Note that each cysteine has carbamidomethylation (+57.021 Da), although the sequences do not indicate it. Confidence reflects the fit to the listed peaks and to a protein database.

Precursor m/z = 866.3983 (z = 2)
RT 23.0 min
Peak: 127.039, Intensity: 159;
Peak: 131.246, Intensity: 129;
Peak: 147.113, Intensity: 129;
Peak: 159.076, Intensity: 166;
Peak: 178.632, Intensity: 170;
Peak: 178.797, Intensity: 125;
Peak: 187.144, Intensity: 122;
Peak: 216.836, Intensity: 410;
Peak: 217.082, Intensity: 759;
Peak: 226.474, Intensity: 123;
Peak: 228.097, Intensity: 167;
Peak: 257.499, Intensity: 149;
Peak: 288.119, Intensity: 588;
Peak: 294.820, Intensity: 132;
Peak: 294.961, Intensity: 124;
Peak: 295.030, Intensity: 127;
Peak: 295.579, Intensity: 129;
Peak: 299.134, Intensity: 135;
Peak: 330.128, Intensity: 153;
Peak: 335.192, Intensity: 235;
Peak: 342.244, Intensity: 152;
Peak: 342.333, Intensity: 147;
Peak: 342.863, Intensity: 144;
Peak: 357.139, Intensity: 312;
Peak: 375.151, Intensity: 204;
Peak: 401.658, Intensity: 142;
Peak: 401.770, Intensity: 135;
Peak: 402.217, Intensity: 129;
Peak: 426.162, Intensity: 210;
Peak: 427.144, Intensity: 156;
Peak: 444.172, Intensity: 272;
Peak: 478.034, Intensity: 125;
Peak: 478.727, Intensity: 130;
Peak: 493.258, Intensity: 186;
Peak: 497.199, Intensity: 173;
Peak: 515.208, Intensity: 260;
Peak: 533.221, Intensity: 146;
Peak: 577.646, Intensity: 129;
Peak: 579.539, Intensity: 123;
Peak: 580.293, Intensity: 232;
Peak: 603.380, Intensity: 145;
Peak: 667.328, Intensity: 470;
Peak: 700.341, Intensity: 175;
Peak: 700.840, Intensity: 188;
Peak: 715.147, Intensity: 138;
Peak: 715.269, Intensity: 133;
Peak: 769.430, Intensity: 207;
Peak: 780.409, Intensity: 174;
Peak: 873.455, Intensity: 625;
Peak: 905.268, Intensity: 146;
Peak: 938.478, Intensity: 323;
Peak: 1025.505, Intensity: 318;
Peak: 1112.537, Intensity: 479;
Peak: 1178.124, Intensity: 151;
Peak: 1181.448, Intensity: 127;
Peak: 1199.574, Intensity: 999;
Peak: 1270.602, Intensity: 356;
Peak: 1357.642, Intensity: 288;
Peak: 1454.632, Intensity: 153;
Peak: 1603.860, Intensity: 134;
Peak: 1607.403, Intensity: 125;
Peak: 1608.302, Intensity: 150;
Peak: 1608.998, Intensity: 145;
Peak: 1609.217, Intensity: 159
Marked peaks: 147.113 [y1 +K] | 335.192 [y3 +ST] | 493.258 [y5 +SA] | 580.293 [y6 +S] | 667.328 [y7 +S] | 780.409 [y8 +L] | 938.478 [y10 +AS] | 1025.505 [y11 +S] | 1112.537 [y12 +S] | 1199.574 [y13 +S] | 1270.602 [y14 +A] | 1357.642 [y15 +S] | 217.082 [b2 +TD] | 288.119 [b3 +A] | 375.151 [b4 +S] | 533.221 [b6 +SA] | 357.139 [b4-H2O] | 444.172 [b5-H2O] | 515.208 [b6-H2O] | 159.076 [internal AS]
Call: TDASSASSSASLSSSASTK
Chance of being right: 99%
Alternatives: none close
Modified residues: none; Molecular formula: C66H114N20O34; Theoretical neutral mass: 1730.7806 Da; Precursor mass error: +0.8 ppm; Share of listed intensity explained: 49%; Bonds covered: 14 of 18; Protein match: Uncharacterized protein (A0A0F7ST80); Position in protein: 42-60; Organism: Phaffia rhodozyma; Order not fixed by the main ion series: T1-D2, A10-S11, S15-A16, S17-T18

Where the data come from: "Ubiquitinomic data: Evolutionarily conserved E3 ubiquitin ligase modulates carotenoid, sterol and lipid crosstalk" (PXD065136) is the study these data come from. The specimen is from Phaffia rhodozyma. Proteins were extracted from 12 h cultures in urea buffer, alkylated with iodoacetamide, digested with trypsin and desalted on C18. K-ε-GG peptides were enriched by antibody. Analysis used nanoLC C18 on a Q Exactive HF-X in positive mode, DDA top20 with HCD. The sample: strain: CBS 6938; genotype: wild type; material: cells; time: 12 h culture; extract: K-ε-GG ubiquitin remnant peptide enrichment. The sample was digested using trypsin. Precursors were fragmented using HCD; instrument: Q Exactive HF-X.